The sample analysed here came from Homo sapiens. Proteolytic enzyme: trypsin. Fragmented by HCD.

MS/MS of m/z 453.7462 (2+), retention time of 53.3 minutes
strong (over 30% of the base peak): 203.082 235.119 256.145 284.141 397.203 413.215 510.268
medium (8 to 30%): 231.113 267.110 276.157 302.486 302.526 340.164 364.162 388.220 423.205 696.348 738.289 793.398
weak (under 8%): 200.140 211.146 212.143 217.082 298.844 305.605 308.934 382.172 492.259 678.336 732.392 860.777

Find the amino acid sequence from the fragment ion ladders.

The precursor appears at m/z 453.7462 with charge 2+; its neutral mass is 905.478 Da.

y series from the C-terminal end, starting value H2O + H+ (19.018):
y2 276.157: +257.139 = possibly E + K, or R + T
y3 413.215: +137.058 = H
y4 510.268: +97.053 = P
y5 696.348: +186.080 = W
y6 793.398: +97.050 = P
From the end of the y ladder to the whole peptide (MH+): 113.09 = L/I

So far the sequence reads LPWPH[257.139], with masses in place of the unread parts. Leu and Ile weigh the same, so both are written L.

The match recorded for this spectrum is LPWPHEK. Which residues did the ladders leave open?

EK weighs 257.138, for the gap of 257.139.
The whole peptide comes to 905.476 Da, against 905.478 measured.

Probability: 0.99
Peak assignments:
b_2+	211.146
int PH	235.119
int PW-CO	256.145
int HE	267.110
y_2+	276.157
int PW	284.141
y_5-NH3++	340.164
int PHE	364.162
y_6++	397.203
y_3+	413.215
y_4-H2O+	492.259
y_4+	510.268
y_5-H2O+	678.336
y_5+	696.348
y_6+	793.398